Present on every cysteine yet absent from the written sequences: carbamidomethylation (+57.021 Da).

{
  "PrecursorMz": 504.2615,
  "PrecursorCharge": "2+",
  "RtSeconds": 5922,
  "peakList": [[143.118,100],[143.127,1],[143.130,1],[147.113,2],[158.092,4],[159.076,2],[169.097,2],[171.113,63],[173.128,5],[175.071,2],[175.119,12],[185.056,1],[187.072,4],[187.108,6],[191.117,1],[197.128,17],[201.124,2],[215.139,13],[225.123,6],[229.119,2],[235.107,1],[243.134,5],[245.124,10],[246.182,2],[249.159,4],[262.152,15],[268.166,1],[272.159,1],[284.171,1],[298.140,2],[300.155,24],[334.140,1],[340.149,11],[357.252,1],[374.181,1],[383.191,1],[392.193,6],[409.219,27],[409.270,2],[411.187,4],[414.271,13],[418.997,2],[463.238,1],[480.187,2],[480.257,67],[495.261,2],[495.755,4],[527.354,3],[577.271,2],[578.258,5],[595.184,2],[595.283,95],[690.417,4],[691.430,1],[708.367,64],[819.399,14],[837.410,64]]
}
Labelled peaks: 143.118 (a2); 595.283 (y5); 480.257 (y4); 708.367 (y6); 837.410 (y7); 171.113 (b2); 409.219 (y3); 300.155 (b3); 262.152 (y2); 819.399 (y7-H2O); 215.139 (int(LE-CO)); 175.119 (y1); 245.124 (y2-NH3); 225.123 (int(LE-H2O)); 392.193 (y3-NH3); 243.134 (int(LE)); 578.258 (y5-NH3); 187.072 (int(DA)); 158.092 (y1-NH3); 201.124 (int(ID-CO)); 229.119 (int(ID)); 495.261 (precursor-H2O^2+); 577.271 (y5-H2O); 159.076 (int(DA-CO)); 235.107 (int(FS)); 334.140 (int(DAF)); 272.159 (a3)
Hits:
#1 GLEIDAFSR [confident, 99%]
Chemical formula: C44H70N12O15; Monoisotopic mass: 1006.5084 Da; Intensity explained: 86%; Measured neutral mass: 1006.508 Da; Order not shown by the fragments: G1-L2

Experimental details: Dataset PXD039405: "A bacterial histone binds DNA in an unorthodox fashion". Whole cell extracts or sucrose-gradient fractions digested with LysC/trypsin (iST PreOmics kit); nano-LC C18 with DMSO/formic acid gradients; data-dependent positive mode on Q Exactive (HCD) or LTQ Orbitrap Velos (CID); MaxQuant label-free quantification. Experimental condition: organism: Bdellovibrio bacteriovorus; material: cells; extract: whole cell extract; method: Q Exactive, HCD, 120 min gradient. Digestion was done with trypsin. Fragmentation = HCD.